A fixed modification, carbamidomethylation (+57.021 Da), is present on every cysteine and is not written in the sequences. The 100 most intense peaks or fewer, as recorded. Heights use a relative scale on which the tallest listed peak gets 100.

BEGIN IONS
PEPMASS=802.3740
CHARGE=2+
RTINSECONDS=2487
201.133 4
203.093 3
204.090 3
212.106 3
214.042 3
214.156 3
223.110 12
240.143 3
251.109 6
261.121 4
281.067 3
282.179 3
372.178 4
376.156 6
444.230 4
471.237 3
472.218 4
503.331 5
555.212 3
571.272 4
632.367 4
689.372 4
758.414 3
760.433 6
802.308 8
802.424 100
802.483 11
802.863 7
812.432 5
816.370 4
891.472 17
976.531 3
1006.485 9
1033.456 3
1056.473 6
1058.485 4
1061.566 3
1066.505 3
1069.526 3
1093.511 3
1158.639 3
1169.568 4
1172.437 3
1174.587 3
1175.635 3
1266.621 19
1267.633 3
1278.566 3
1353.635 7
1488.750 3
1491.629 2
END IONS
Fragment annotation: a2+ 223.110; y4+ 503.331; y5+ 632.367; y6+ 760.433; y7+ 891.472; y8+ 1006.485; y9+ 1169.568; y10+ 1266.621; y10+ M+1 1267.633; y11+ 1353.635
Match: SYSPYDMQESIRK (confidence 0.99)
Modifications: none
Formula: C69H106N18O24S
Calculated mass: 1602.7348 Da
Precursor mass error: -0.8 ppm
Bond coverage: 8 of 12
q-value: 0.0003

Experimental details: In terms of species, the sample is from Oncorhynchus mykiss. Sample details: material: posterior intestinal mucosa; treatment: Yersinia ruckeri biotype 2 (A7959-11) bath exposure; time: 3 days post exposure; extract: FASP tryptic digest. Protease used: trypsin. Data were collected on TripleTOF 5600.